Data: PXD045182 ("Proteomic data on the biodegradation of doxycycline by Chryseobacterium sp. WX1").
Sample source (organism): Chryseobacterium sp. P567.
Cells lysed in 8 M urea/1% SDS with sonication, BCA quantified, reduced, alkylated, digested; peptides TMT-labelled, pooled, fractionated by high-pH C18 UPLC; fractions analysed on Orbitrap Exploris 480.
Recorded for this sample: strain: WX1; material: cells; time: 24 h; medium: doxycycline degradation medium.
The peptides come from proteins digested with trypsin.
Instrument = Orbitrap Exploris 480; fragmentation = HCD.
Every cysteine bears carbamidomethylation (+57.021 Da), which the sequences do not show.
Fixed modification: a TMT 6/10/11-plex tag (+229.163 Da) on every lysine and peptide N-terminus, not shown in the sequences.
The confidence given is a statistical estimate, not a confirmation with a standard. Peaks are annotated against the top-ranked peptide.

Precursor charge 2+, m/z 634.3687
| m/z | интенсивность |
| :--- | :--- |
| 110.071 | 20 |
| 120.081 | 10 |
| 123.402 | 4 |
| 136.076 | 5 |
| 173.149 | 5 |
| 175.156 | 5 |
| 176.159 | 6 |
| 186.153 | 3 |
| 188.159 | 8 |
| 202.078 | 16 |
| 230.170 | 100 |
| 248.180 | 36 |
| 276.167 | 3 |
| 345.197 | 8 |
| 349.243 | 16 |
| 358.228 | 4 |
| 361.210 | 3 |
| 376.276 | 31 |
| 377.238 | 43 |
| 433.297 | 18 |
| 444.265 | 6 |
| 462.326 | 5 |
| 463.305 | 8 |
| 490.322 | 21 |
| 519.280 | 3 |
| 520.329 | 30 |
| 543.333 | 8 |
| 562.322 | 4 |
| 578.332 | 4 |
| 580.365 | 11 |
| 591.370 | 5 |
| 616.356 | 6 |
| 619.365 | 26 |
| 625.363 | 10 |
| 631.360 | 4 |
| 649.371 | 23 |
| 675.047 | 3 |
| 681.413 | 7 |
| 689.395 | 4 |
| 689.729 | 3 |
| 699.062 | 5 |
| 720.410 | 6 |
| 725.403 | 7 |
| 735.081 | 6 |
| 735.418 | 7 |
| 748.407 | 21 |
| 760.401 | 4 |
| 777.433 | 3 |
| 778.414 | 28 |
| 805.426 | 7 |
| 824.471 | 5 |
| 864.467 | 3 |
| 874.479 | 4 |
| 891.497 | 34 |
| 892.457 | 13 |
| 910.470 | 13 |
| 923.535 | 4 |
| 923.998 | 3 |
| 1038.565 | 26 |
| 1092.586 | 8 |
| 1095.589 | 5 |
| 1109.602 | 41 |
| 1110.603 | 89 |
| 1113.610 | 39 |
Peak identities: 376.276 = y_1 +K | 463.305 = y_2 +S | 520.329 = y_3 +G | 649.371 = y_4 +E | 778.414 = y_5 +E | 891.497 = y_6 +L | 377.238 = b_1 +F | 490.322 = b_2 +L | 619.365 = b_3 +E | 748.407 = b_4 +E | 805.426 = b_5 +G | 892.457 = b_6 +S | 631.360 = y_4-H2O | 760.401 = y_5-H2O | 874.479 = y_6-NH3 | 349.243 = a_1 | 462.326 = a_2 | 591.370 = a_3 | 720.410 = a_4 | 777.433 = a_5 | 864.467 = a_6 | 625.363 = precursor-H2O++ | 120.081 = immonium F | 230.170 = tag ion
Leading candidate: FLEEGSK
Estimated confidence: 99%
Modifications: only the fixed ones; Formula: C52[13C]8H96N10[15N]2O17; Calculated monoisotopic mass: 1266.7225 Da; Precursor error: +0.2 ppm; Cleavages seen: 6 of 6; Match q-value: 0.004; Residues the ladder does not order: none